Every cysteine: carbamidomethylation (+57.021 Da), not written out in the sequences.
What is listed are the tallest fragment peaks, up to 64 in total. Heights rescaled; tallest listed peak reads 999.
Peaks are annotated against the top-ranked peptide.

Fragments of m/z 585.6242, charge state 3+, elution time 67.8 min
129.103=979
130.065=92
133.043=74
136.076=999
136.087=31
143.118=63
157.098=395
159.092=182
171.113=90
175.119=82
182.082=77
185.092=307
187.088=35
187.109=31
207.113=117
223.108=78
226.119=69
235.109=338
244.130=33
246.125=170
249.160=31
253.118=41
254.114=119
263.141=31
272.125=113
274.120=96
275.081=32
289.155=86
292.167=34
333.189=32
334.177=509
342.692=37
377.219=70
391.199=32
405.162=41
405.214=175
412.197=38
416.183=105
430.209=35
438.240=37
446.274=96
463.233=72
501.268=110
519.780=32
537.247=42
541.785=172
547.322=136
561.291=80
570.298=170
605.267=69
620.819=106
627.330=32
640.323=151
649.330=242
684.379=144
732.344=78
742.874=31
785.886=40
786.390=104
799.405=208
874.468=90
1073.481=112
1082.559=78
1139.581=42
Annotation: 175.119 [y1]; 333.189 [y3]; 446.274 [y4]; 547.322 [y5]; 684.379 [y6]; 342.692 [y6++]; 799.405 [y7]; 1082.559 [y10]; 541.785 [y10++]; 1139.581 [y11]; 570.298 [y11++]; 620.819 [y12++]; 649.330 [y13++]; 785.886 [y15++]; 185.092 [b2]; 272.125 [b3]; 334.177 [y6-NH3++]; 391.199 [y7-H2O++]; 561.291 [y11-H2O++]; 640.323 [y13-H2O++]; 254.114 [b3-H2O]; 157.098 [a2]; 244.130 [a3]; 143.118 [internal-LG-CO]; 171.113 [internal-LG]; 187.109 [internal-SV]; 246.125 [internal-SW-CO]; 274.120 [internal-SW]; 159.092 [imm W]
Rank 1: SPSWGTGPSVDHTLGTR (almost certain)
PTMs: none
Precursor mass error: +7.1 ppm
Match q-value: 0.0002

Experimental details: Organism: Nematostella vectensis. Recorded for this sample: material: whole polyps (3 females pooled); strain: North Carolina population; treatment: control (20 °C, normal conditions). Protein digestion was performed with trypsin. Instrument: Q Exactive; fragmentation: HCD.